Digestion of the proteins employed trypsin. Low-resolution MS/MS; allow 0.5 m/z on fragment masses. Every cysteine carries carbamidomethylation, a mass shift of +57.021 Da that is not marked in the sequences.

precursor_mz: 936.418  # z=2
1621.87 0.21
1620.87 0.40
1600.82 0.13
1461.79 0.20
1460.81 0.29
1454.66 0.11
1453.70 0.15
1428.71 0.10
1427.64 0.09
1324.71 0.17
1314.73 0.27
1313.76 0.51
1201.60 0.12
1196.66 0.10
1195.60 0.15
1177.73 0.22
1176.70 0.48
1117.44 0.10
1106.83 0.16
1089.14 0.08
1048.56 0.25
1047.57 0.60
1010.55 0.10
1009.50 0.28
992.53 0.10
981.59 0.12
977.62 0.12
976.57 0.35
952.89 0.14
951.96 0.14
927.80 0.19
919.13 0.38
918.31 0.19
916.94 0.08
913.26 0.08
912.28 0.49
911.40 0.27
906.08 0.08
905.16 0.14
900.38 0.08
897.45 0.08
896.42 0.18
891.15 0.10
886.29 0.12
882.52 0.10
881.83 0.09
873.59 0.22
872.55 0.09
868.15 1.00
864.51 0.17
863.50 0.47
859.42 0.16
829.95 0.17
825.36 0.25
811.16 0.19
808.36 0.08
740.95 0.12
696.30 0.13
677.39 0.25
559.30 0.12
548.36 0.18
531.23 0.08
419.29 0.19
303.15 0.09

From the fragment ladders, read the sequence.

Since the precursor at m/z 936.418 has charge 2+, its neutral mass is 1870.821 Da.

The y ions, taken from the C-terminus, build up from water plus a proton (19.018):
y ion 419.29: +400.27 = a stretch that the mass alone does not identify
y ion 548.36: +129.07 = E
y ion 677.39: +129.03 = E
y ion 863.50: +186.11 = W
y ion 976.57: +113.07 = L/I
y ion 1047.57: +71.00 = A
y ion 1176.70: +129.13 = E
y ion 1313.76: +137.06 = H
y ion 1460.81: +147.05 = F
y ion 1620.87: +160.06 = C(+57.02)
Beyond the last y ion, up to the whole peptide (MH+): 250.96 = a gap (could be H + N, in either order)

We read the b series from the N-terminus, starting from a proton (1.007):
b ion 559.30: +558.29 = a stretch that the mass alone does not identify
b ion 696.30: +137.00 = H
b ion 825.36: +129.06 = E
b ion 896.42: +71.06 = A
b ion 1009.50: +113.08 = L/I
b ion 1195.60: +186.10 = W
b ion 1324.71: +129.11 = E
b ion 1453.70: +128.99 = E
b ion 1600.82: +147.12 = F
What remains between the final b ion and the whole peptide (MH+, less water)? 253.00 = a gap (could be P + R, in either order)

Putting the steps together: {250.96}CFHEALWEEF{253.00}. This is not a full sequence. L = Leu or Ile.

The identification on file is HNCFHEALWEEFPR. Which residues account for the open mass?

250.96 = HN (calculated 251.102)
253.00 = PR (calculated 253.154)
Calculated mass 1870.821 Da; observed 1870.821 Da.

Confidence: 0.99
Interpreted peaks: y3 (419.29); y4 (548.36); b4 (559.30); y5 (677.39); b5 (696.30); b6-NH3 (808.36); y12^2 (811.16); b6 (825.36); y6 (863.50); y6 M+1 (864.51); y13^2 (868.15); b7 (896.42); b7 M+1 (897.45); prec-H2O^2 (927.80); y7 (976.57); y7 M+1 (977.62); b8-NH3 (992.53); b8 (1009.50); b8 M+1 (1010.55); y8 (1047.57); y8 M+1 (1048.56); y9 (1176.70); y9 M+1 (1177.73); b9 (1195.60); b9 M+1 (1196.66); y10 (1313.76); y10 M+1 (1314.73); b10 (1324.71); b11 (1453.70); b11 M+1 (1454.66); y11 (1460.81); y11 M+1 (1461.79); b12 (1600.82); y12 (1620.87); y12 M+1 (1621.87)